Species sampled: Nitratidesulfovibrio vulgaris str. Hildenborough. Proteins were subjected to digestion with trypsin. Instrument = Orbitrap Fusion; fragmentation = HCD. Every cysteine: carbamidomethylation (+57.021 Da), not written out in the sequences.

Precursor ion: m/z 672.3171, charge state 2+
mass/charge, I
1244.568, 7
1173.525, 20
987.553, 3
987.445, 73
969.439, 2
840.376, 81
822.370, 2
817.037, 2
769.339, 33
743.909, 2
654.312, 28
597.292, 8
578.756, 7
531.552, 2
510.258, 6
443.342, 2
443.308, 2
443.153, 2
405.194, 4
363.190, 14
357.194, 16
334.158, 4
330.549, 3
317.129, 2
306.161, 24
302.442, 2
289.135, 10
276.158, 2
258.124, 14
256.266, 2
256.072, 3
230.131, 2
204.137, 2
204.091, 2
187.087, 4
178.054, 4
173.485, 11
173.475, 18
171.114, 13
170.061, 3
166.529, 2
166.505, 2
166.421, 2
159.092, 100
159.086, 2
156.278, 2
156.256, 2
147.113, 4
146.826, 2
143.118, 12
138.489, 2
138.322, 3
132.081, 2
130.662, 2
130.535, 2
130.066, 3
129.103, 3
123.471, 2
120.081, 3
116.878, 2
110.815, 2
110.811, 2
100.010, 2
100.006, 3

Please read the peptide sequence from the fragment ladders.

The neutral mass of the precursor (m/z 672.3171, 2+) is 1342.620 Da.

Start at 19.018 (water plus a proton) and follow the y series from the C-terminus:
y1 147.113: +128.095 = K
y2 276.158: +129.045 = E
y3 363.190: +87.032 = S
y4 510.258: +147.068 = F
y5 597.292: +87.034 = S
y6 654.312: +57.020 = G
y7 769.339: +115.027 = D
y8 840.376: +71.037 = A
y9 987.445: +147.069 = F
y10 1173.525: +186.080 = W
y11 1244.568: +71.043 = A
Going from the last y ion to the whole peptide (MH+): 99.06 = V

b series from the N-terminal end, starting value H+ (1.007):
b2 171.114: +170.107 = a gap consistent with A + V, or G + L/I
b3 357.194: +186.080 = W

The peptide VAWFADGSFSEK is the match, with a theoretical mass of 1342.619 Da.

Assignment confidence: 0.99
Explained peaks:
immonium F: 120.081
y1-H2O: 129.103
a2: 143.118
y1: 147.113
immonium W: 159.092
b2: 171.114
int(AW-CO): 230.131
int(AW): 258.124
y2: 276.158
int(WF-CO): 306.161
int(WF): 334.158
b3: 357.194
y3: 363.190
int(AWF): 405.194
y4: 510.258
y10-NH3++: 578.756
y5: 597.292
y6: 654.312
y7: 769.339
y8-H2O: 822.370
y8: 840.376
y9-H2O: 969.439
y9: 987.445
y10: 1173.525
y11: 1244.568